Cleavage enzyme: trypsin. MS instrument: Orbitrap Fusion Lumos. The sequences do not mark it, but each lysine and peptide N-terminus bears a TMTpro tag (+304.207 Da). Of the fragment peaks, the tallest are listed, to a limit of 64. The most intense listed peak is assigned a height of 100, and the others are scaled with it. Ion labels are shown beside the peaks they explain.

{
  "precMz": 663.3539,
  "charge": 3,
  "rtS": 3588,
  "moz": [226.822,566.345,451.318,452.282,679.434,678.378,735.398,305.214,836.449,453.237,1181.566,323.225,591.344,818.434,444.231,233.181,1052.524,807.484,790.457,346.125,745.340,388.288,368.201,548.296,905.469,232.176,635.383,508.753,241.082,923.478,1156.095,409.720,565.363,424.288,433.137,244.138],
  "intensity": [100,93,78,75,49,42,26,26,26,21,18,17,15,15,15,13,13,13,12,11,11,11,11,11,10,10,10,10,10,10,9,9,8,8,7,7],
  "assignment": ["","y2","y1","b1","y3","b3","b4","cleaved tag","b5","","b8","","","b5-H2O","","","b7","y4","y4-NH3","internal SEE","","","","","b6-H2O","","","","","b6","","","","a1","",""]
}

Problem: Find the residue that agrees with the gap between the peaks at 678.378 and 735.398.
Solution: Gap: 57.020 | Match: glycine (G) | Residue mass: 57.021

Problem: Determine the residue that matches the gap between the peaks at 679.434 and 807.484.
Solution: The difference is 128.050, which corresponds to glutamine (Q), residue mass 128.059.

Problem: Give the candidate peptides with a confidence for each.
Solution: FPEGTSEEQIDK 0.99

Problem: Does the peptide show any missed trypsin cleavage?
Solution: There are none.

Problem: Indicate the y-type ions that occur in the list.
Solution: y1, y2, y3 and y4.

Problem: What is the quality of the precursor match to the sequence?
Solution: theoretical_mz=663.3538; error=+0.2 ppm.

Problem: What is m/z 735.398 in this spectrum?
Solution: The ion at m/z 735.398 is b4, corresponding to the first 4 residues (FPEG), charge 1+.